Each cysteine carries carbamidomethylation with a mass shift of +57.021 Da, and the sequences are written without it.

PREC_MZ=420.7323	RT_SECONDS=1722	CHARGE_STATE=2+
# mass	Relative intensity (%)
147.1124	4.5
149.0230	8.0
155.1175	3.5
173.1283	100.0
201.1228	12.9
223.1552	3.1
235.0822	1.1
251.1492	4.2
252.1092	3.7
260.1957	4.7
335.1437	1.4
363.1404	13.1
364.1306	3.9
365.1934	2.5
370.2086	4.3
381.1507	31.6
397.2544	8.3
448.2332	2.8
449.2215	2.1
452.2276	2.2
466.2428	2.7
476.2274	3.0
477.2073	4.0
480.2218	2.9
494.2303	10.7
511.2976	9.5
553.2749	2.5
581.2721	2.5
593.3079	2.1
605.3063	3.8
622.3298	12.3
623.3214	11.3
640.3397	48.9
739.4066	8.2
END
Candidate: TVENHIK
Match probability: 0.99
Mods: none
Molecular formula: C36H61N11O12
Mass error: -0.1 ppm
Cleavages seen: 6 of 6
Organism: Bdellovibrio bacteriovorus
Precursor neutral mass: 839.450 Da
Order not shown by the fragments: none
Fragment annotation: 147.1124 is y1; 260.1957 is y2; 397.2544 is y3; 511.2976 is y4; 640.3397 is y5; 739.4066 is y6; 370.2086 is y6^2; 201.1228 is b2; 581.2721 is b5; 622.3298 is y5-H2O; 173.1283 is a2; 553.2749 is a5; 223.1552 is internal HI-CO; 251.1492 is internal HI; 252.1092 is internal NH; 363.1404 is internal ENH-H2O; 365.1934 is internal NHI; 381.1507 is internal ENH; 480.2218 is internal VENH

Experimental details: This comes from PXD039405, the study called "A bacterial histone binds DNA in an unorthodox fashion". Conditions of this sample: organism: Bdellovibrio bacteriovorus; material: cells; extract: whole cell extract; method: Q Exactive, HCD, 120 min gradient. Enzymatic digestion was performed using trypsin. Precursor fragmentation: HCD.